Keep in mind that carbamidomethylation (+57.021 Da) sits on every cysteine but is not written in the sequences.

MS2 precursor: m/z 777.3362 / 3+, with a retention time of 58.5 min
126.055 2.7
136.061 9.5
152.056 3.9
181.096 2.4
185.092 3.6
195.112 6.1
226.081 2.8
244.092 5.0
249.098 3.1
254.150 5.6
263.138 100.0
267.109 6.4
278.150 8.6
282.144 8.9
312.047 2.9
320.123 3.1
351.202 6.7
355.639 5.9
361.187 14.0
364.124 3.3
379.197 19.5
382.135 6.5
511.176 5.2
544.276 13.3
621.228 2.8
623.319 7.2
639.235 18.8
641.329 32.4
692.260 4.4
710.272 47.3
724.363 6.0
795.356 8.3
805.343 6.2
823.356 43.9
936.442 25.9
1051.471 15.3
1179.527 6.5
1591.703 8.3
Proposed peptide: HEDEQALLDQNSQT(+79.97)PPPSPF [55%]; alternatively HEDEQALLDQNS(+79.97)QTPPPSPF [45%]
Peaks accounted for, assuming the first:
ion	m/z
y2+	263.14
b6+	710.27
b7+	823.36
y6+	641.33
b8+	936.44
int. PPPS	379.20
b5+	639.24
b9+	1051.47
y5+	544.28
int. PPS	282.14
b14-H3PO4+	1591.70
a7+	795.36
y6-H2O+	623.32
b10+	1179.53
b3+	382.14
b2+	267.11
b7-H2O+	805.34
int. PP	195.11
y7-H3PO4+	724.36
b6++	355.64
b4+	511.18
int. DQ	244.09
b6-H2O+	692.26
int. PS	185.09
b3-H2O+	364.12
b2-H2O+	249.10
b5++	320.12
b5-H2O+	621.23

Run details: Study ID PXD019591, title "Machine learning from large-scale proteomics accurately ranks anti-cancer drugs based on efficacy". The biological material was derived from Homo sapiens. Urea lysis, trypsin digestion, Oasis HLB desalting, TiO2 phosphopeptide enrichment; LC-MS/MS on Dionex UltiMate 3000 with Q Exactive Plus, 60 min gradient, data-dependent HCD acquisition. Sample conditions: material: cancer cell line. The digesting enzyme was trypsin. Acquired on Q Exactive Plus.